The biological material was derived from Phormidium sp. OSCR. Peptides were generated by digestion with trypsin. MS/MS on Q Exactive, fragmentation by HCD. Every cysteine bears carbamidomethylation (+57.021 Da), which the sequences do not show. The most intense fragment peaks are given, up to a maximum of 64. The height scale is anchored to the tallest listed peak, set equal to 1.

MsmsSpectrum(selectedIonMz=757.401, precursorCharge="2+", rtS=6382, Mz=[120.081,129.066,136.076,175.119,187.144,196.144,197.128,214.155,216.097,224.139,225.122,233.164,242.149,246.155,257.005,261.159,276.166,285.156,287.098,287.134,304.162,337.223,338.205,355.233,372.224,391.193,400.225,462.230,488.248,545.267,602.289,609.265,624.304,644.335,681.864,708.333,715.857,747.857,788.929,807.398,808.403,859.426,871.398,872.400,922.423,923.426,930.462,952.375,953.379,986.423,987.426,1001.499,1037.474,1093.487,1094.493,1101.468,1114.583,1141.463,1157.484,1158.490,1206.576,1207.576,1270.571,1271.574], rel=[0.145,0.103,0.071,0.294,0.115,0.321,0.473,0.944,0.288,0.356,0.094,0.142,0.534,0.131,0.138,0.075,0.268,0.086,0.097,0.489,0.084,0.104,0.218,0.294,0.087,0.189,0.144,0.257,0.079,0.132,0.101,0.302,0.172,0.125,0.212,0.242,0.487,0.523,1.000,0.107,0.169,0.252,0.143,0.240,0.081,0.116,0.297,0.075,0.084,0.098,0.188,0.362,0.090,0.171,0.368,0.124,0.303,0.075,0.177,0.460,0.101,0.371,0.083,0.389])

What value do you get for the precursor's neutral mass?
First m/z − 1.00728, then × 2: 1512.787 Da.

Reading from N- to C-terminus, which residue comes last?
Arginine, R.

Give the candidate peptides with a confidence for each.
SQAILAATGVNPDTR (very strong, 99%)

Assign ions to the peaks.
175.119 = y1, 216.097 = b2, 276.166 = y2, 287.134 = b3, 391.193 = y3, 488.248 = y4, 602.289 = y5, 859.426 = y8, 930.462 = y9, 1001.499 = y10, 1114.583 = y11
Looks chimeric with: QLLGNDYVM[+15.9949]ASER (2+, m/z 756.36): 242.149 = b2, 304.162 = y2, 355.233 = b3, 462.230 = y4, 609.265 = y5, 708.333 = y6, 871.398 = y7, 986.423 = y8, 1157.484 = y10, 1270.571 = y11